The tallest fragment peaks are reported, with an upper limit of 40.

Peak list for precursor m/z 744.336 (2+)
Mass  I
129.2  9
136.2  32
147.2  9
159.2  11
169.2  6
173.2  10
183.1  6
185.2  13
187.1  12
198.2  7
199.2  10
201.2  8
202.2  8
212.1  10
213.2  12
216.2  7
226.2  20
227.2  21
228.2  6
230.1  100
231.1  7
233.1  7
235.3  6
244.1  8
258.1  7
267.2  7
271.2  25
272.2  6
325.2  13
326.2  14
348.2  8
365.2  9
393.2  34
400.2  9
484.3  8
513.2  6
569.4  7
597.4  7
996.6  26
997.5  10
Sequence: DNYVPEVSALEHD
ID confidence: very high
Other candidates: none
Formula: C64H94N16O25
Share of listed intensity explained: 50%
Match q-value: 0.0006
Species: Apis mellifera
Observed mass: 1486.657 Da
Termini: one end was not made by the enzyme
Peaks accounted for:
imm(Y)	136.2
b(2)-H2O	212.1
b(2)-NH3	213.2
b(2)	230.1
y(2)	271.2
a(3)	365.2
b(3)	393.2
y(3)	400.2
y(4)	513.2
y(9)	996.6
y(9) iso1	997.5

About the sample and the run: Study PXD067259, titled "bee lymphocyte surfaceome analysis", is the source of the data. The biological source of the sample is Apis mellifera. Conditions of this sample: material: hemocytes; extract: cell-surface tryptic shaving peptides. Proteins were proteolysed with trypsin. MS/MS on Orbitrap Exploris 240, fragmentation by HCD. MS2 resolution: low (0.5 m/z tolerance).